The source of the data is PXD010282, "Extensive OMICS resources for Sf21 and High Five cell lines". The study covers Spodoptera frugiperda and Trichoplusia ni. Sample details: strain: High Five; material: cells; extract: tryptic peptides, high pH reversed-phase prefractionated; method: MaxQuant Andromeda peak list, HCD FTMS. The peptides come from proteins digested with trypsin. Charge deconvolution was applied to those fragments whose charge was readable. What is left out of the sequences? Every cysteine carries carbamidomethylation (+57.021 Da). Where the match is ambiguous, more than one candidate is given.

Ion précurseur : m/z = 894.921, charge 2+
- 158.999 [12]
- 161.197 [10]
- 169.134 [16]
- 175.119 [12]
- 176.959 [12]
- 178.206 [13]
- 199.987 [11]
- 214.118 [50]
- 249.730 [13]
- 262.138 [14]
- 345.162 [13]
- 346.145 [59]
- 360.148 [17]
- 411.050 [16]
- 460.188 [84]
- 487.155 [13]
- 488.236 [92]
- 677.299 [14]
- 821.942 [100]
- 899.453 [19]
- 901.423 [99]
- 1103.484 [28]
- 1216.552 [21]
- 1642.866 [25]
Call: [Carbamyl]-AVMDLISDPSAGTPEDK (strong)
Modified residues: carbamylation on the N-terminus | Bonds covered: 8 of 16 | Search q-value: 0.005 | Neutral mass: 1787.827 Da | Stretches of unproven order: A1-V2, S7-D8, P9-T13, P14-E15, D16-K17
Matched peaks: {"b2": 214.118, "y2": 262.138, "b3": 345.162, "int(VMD)": 346.145, "b4": 460.188, "y4": 488.236, "y9": 901.423, "y11": 1103.484, "y12": 1216.552}